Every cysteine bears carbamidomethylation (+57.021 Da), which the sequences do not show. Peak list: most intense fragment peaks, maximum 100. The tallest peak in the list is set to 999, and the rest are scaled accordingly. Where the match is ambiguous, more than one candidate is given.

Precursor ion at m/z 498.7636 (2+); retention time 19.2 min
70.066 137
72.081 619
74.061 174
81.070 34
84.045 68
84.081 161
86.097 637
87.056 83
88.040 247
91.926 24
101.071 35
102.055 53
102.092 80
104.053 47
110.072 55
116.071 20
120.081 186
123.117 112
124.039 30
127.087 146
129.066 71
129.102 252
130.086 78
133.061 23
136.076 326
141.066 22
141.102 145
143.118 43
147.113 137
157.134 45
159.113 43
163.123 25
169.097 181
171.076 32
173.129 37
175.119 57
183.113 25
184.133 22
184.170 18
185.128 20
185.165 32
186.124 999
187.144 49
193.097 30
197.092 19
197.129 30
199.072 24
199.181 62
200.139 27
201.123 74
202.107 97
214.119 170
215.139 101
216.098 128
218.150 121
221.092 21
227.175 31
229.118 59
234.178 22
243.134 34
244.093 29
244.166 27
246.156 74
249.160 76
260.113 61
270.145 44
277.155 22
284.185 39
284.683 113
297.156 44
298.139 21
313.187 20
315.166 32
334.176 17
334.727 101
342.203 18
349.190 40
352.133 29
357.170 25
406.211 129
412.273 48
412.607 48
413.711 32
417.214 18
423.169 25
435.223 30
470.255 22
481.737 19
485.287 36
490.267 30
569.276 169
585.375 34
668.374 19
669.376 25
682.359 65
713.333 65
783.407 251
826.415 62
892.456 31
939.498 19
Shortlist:
- NVTLYGMAK (confidence 99%)
Explained intensity: 59%
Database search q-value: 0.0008
Source protein: Arginine biosynthesis bifunctional protein ArgJ (argJ, L7VS47)
Residues: 163-171
Residues the ladder does not order: N1-V2
Matched peaks: 186.12 = a(2), 86.10 = imm L/I, 72.08 = imm V, 136.08 = imm Y, 129.10 = y(1)-H2O, 783.41 = y(7), 74.06 = imm T, 214.12 = b(2), 569.28 = y(5), 84.08 = imm K-NH3, 147.11 = y(1), 406.21 = y(4), 218.15 = y(2), 215.14 = int. TL, 87.06 = a(1), 130.09 = y(1)-NH3, 249.16 = int. LY-CO, 201.12 = y(2)-NH3, 682.36 = y(6), 187.14 = int. TL-CO, 104.05 = imm M, 297.16 = b(3)-H2O, 349.19 = y(3), 315.17 = b(3), 435.22 = int. TLYG, 193.10 = int. YG-CO, 197.13 = int. TL-H2O, 352.13 = int. YGM, 200.14 = y(2)-H2O, 423.17 = int. YGMA, 277.16 = int. LY, 221.09 = int. YG, 298.14 = b(3)-NH3, 197.09 = b(2)-NH3, 334.18 = int. LYG

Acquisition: Conditions of this sample: organism: SEM1b microbial consortium (Ruminiclostridium thermocellum, Coprothermobacter proteolyticus, Methanothermobacter thermautotrophicus and others); material: cells from culture; medium: spruce cellulose medium; time: 13 h. Digestion was done with trypsin. Instrument: Q Exactive (fragmentation by HCD).